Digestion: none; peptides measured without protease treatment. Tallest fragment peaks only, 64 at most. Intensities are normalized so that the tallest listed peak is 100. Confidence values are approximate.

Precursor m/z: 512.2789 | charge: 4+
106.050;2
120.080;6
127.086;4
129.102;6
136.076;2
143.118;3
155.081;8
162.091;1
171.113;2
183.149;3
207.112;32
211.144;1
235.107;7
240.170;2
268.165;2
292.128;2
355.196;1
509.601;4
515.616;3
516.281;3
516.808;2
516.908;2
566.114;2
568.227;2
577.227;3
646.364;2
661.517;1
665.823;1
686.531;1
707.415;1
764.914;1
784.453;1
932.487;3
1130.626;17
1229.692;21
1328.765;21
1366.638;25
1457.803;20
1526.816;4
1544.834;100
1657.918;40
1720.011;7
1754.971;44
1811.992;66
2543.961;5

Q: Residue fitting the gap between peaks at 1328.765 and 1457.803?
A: gap=129.038; residue=glutamate (E); residue mass=129.043

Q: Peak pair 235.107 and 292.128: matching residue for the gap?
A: A gap of 57.021 fits glycine (G), residue mass 57.021.

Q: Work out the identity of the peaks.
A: 932.487 = y7, 516.281 = y8 2+, 1130.626 = y9, 1229.692 = y10, 1328.765 = y11, 1457.803 = y12, 1544.834 = y13, 515.616 = y13 3+, 1657.918 = y14, 1754.971 = y15, 1811.992 = y16, 235.107 = b2, 292.128 = b3, 1526.816 = y13-H2O, 207.112 = a2, 127.086 = GP-CO internal, 155.081 = GP internal, 183.149 = PI-CO internal, 211.144 = PI internal, 268.165 = GPI internal, 355.196 = GPIS internal, 120.080 = immonium F

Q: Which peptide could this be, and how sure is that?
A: SFGPISEVVVVKDRETQR
Assignment confidence: near certain, 99%

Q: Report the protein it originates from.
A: RNA binding motif protein 3 (RBM3, F6RBQ9), residues 28 to 45.

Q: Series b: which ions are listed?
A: b2 and b3.

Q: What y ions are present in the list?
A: y7, y8, y9, y10, y11, y12, y13, y14, y15 and y16.

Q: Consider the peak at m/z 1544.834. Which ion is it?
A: The peak at m/z 1544.834 comes from y13, that is, the last 13 residues (SEVVVVKDRETQR), charge 1+.